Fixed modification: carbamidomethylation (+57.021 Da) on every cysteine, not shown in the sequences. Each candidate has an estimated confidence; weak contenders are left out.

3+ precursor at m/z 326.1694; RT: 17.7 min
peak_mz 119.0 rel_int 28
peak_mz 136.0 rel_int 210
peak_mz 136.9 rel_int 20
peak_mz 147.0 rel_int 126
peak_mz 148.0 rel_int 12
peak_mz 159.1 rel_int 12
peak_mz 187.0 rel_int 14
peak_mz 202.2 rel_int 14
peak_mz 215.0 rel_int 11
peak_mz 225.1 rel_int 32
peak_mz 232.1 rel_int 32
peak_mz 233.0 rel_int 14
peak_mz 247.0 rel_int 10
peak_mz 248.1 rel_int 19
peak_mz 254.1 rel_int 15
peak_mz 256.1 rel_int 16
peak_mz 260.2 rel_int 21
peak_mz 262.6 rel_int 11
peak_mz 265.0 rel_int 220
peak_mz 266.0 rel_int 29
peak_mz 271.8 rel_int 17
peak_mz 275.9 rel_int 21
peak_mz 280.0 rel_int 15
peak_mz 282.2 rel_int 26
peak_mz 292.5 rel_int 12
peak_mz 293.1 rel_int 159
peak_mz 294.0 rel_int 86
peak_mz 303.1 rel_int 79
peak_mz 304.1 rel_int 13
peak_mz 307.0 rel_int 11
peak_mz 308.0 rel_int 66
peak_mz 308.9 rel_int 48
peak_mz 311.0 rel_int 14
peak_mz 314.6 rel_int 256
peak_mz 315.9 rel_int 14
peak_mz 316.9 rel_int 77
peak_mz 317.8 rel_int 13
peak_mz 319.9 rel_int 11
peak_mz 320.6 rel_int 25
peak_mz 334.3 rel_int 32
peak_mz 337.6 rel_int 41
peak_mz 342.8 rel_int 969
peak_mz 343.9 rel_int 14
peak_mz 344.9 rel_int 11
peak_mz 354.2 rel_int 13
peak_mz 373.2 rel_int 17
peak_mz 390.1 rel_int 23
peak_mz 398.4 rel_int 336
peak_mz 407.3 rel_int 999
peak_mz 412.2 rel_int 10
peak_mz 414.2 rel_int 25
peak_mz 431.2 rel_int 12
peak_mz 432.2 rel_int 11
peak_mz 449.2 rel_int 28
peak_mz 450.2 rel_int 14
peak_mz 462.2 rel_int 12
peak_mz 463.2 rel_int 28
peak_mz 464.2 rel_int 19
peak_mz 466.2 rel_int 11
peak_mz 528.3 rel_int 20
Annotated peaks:
- 232.1: y2 +GR
- 303.1: y3 +A
- 342.8: y6++ +RPQ
- 407.3: y7++ +E
- 293.1: b2 +YE
- 147.0: b2++
- 449.2: b3 +R
- 225.1: b3++
- 337.6: b5++ +PQ
- 398.4: y7-H2O++
- 136.0: imm. Y
Matches:
1) YERPQAGR: 0.99
Chemical formula: C41H65N15O13; Theoretical neutral mass: 975.4886 Da; Mass error: -2.3 ppm; Matched intensity: 67%; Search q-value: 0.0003; From protein: Histidine--tRNA ligase (hisS, A0A7V9Z440); Taxon: Thermaerobacillus caldiproteolyticus; Neutral mass: 975.486 Da; Residues the ladder does not order: P4-Q5, G7-R8

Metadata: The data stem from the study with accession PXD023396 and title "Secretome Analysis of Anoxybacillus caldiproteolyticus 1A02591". Sample origin: Thermaerobacillus caldiproteolyticus. Recorded for this sample: strain: 1A02591; material: culture supernatant (secretome); medium: casein medium (0.3% casein, 0.2% yeast extract, artificial seawater, pH 7.5); time: 12 h growth at 55°C; extract: TCA/acetone precipitated proteins, trypsin digest; genome: JAEILW000000000. The protease here was trypsin. These are CID spectra acquired on LTQ Orbitrap Elite. Fragment masses are of low resolution, good to about 0.5 m/z.